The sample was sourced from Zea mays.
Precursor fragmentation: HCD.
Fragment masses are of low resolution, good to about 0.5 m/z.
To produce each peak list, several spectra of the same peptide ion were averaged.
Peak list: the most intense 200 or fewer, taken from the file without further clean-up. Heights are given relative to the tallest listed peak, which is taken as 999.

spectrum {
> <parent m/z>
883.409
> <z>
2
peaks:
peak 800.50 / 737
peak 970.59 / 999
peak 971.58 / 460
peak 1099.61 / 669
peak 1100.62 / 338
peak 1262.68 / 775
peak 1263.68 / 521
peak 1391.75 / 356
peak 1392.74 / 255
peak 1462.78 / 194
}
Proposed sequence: AMTAEYEGIFLDYSR 0.90
PTMs: none | Molecular formula: C79H116N18O26S | Calculated mass: 1764.8029 Da | Share of listed intensity explained: 100% | Backbone bonds with an ion: 6 of 14
Labelled peaks: y6+ at 800.50 | y8+ at 970.59 | y8+ iso1 at 971.58 | y9+ at 1099.61 | y9+ iso1 at 1100.62 | y10+ at 1262.68 | y10+ iso1 at 1263.68 | y11+ at 1391.75 | y11+ iso1 at 1392.74 | y12+ at 1462.78